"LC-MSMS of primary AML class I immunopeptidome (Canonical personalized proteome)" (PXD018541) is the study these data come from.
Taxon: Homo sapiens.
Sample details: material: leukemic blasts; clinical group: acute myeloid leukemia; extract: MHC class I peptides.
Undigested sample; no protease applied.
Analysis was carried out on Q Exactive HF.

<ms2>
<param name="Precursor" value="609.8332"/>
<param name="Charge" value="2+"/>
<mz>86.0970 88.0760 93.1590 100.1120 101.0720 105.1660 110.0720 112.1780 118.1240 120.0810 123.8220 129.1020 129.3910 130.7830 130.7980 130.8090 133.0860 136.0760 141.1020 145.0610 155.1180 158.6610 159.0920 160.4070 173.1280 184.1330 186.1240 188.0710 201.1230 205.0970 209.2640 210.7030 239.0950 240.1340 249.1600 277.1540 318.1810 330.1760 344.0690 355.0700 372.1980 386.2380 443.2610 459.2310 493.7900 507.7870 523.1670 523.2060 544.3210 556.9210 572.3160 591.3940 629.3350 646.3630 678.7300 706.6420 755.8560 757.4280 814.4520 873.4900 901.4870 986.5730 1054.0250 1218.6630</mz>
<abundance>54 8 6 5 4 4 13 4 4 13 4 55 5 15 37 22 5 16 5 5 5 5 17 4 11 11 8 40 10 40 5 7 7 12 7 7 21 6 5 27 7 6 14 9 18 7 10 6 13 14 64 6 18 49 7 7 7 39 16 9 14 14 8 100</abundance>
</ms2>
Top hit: RSQSIGKGSLW
Estimated confidence: 99%
Could also be: n/a
Mods: none
Formula: C53H87N17O16
Monoisotopic mass: 1217.6517 Da
Error: +0.1 ppm
Explained intensity: 44%
Backbone bonds with an ion: 8 of 10
Protein match: Forkhead box protein N3 (FOXN3, O00409)
Protein positions: 179-189
Measured neutral mass: 1217.652 Da
Residues the ladder does not order: R1-Q3
Interpreted peaks: 1218.6630: prec+; 572.3160: b5+; 86.0970: imm. L/I; 205.0970: y1+; 757.4280: b7+; 318.1810: y2+; 629.3350: b6+; 159.0920: imm. W; 814.4520: b8+; 901.4870: b9+; 544.3210: a5+; 459.2310: b4+; 873.4900: a9+; 372.1980: b3+; 507.7870: b10++; 386.2380: internal-SIGK; 330.1760: internal-GKGS; 101.0720: imm. Q